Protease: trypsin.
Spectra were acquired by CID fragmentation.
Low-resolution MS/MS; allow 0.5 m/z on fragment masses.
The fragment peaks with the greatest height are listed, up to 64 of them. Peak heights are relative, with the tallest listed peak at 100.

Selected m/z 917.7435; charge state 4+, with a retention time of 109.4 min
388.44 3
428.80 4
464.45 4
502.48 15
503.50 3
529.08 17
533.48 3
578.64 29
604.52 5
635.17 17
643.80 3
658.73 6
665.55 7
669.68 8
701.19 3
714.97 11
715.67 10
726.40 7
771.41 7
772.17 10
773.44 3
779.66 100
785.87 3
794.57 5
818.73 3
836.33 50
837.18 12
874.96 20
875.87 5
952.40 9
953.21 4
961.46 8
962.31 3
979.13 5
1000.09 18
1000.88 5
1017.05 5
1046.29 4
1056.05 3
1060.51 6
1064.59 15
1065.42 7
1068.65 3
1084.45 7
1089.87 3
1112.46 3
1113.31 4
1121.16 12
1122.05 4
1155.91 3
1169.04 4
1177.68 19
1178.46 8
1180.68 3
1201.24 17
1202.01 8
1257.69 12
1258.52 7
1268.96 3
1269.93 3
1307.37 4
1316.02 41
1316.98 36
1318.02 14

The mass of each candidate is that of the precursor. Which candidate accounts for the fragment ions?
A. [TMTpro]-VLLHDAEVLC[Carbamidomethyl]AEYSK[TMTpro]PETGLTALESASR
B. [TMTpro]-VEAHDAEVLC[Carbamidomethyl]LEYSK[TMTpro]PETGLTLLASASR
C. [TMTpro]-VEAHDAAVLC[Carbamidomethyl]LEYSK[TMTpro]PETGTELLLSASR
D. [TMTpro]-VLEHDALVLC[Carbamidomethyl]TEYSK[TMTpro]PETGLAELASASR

B: [TMTpro]-VEAHDAEVLC[Carbamidomethyl]LEYSK[TMTpro]PETGLTLLASASR.

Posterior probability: 0.99
Interpreted peaks: b12^2 836.33, y13 1316.02, y13 isotope 1316.98, b8^2 578.64, y14^2 874.96, b7^2 529.08, b9^2 635.17, b10^2 714.97, b11^2 771.41, b5^2 428.80, b2 533.48